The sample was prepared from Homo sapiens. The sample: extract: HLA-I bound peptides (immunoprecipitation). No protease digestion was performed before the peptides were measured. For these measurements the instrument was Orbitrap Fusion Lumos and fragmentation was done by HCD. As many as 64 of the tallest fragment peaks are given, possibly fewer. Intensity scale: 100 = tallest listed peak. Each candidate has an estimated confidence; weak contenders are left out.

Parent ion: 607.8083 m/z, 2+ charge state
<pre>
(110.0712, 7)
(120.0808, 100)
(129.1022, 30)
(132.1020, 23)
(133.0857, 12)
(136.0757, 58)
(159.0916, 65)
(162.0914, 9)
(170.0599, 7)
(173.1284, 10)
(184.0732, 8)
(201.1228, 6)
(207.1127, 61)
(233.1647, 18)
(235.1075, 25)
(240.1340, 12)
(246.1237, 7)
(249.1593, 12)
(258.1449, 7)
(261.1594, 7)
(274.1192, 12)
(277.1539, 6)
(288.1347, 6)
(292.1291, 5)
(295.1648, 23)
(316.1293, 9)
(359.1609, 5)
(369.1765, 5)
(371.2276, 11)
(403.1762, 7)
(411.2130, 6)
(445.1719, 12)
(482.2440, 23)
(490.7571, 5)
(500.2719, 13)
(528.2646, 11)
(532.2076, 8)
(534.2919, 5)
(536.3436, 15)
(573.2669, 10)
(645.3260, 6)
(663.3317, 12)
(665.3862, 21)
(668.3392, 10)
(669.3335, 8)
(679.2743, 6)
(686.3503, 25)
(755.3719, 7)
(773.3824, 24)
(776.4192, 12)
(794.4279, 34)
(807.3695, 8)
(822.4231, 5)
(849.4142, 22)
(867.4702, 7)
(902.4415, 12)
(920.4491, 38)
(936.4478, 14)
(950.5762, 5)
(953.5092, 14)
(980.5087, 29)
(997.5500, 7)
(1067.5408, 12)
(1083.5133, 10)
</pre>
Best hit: FSWEEKLYL
How sure: 99%
Formula: C60H83N11O16 | Monoisotopic mass: 1213.6019 Da | Error: +0.1 ppm | Intensity explained: 68% | Cleavages seen: 8 of 8 | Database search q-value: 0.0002 | Protein match: Hemopexin (HPX, P02790) | Residues: 312-320 | Precursor neutral mass: 1213.602 Da | Order not shown by the fragments: none
Ions assigned:
<pre>
(110.0712, 7) = ?
(120.0808, 100) = imm F
(129.1022, 30) = ?
(132.1020, 23) = y1
(133.0857, 12) = ?
(136.0757, 58) = imm Y
(159.0916, 65) = imm W
(162.0914, 9) = ?
(170.0599, 7) = ?
(173.1284, 10) = ?
(184.0732, 8) = ?
(201.1228, 6) = ?
(207.1127, 61) = a2
(233.1647, 18) = ?
(235.1075, 25) = b2
(240.1340, 12) = internal-EK-18
(246.1237, 7) = internal-SW-28
(249.1593, 12) = ?
(258.1449, 7) = internal-EK
(261.1594, 7) = ?
(274.1192, 12) = internal-SW
(277.1539, 6) = y2-18
(288.1347, 6) = internal-WE-28
(292.1291, 5) = ?
(295.1648, 23) = y2
(316.1293, 9) = internal-WE
(359.1609, 5) = ?
(369.1765, 5) = ?
(371.2276, 11) = internal-EKL
(403.1762, 7) = b3-18
(411.2130, 6) = ?
(445.1719, 12) = internal-WEE
(482.2440, 23) = y7-17(2+)
(490.7571, 5) = y7(2+)
(500.2719, 13) = internal-EEKL
(528.2646, 11) = ?
(532.2076, 8) = ?
(534.2919, 5) = internal-EKLY
(536.3436, 15) = y4
(573.2669, 10) = internal-WEEK
(645.3260, 6) = ?
(663.3317, 12) = ?
(665.3862, 21) = y5
(668.3392, 10) = ?
(669.3335, 8) = ?
(679.2743, 6) = b5
(686.3503, 25) = ?
(755.3719, 7) = ?
(773.3824, 24) = ?
(776.4192, 12) = y6-18
(794.4279, 34) = y6
(807.3695, 8) = b6
(822.4231, 5) = ?
(849.4142, 22) = ?
(867.4702, 7) = ?
(902.4415, 12) = b7-18
(920.4491, 38) = b7
(936.4478, 14) = ?
(950.5762, 5) = ?
(953.5092, 14) = ?
(980.5087, 29) = y7
(997.5500, 7) = ?
(1067.5408, 12) = y8
(1083.5133, 10) = b8
</pre>